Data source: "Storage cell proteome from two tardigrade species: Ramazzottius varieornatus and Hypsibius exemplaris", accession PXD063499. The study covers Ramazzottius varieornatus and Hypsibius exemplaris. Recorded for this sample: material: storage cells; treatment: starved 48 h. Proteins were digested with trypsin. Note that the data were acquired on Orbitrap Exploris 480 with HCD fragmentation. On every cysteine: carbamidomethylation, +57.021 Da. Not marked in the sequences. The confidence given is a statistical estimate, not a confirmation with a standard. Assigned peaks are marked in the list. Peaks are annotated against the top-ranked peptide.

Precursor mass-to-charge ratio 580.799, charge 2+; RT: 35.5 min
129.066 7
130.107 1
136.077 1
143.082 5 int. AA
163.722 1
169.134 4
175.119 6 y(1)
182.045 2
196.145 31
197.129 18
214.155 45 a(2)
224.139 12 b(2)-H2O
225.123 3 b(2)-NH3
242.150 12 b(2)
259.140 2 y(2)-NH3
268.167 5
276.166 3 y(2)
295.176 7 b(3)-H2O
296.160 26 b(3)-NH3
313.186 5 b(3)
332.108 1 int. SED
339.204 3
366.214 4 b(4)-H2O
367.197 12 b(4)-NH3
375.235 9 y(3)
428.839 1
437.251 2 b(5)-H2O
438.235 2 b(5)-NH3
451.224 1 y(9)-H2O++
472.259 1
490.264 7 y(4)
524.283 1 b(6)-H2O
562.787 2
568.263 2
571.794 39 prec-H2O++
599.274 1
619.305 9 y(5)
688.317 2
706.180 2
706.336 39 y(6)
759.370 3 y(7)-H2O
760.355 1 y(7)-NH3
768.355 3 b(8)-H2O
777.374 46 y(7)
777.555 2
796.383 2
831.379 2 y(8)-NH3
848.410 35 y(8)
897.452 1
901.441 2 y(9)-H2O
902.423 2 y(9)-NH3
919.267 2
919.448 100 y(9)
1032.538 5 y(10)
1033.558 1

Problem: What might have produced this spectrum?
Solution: QIAAASEDVTR (confidence 0.99)

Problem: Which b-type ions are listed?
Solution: b2 and b3.

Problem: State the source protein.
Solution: Vinculin (RvY_00232, A0A1D1UCH8, Ramazzottius varieornatus), residues 904 to 914.

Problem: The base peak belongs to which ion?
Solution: That's y(9) at m/z 919.448, in other words the last 9 residues (AAASEDVTR), charge 1+.

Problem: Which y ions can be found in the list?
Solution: y1, y2, y3, y4, y5, y6, y7, y8, y9 and y10.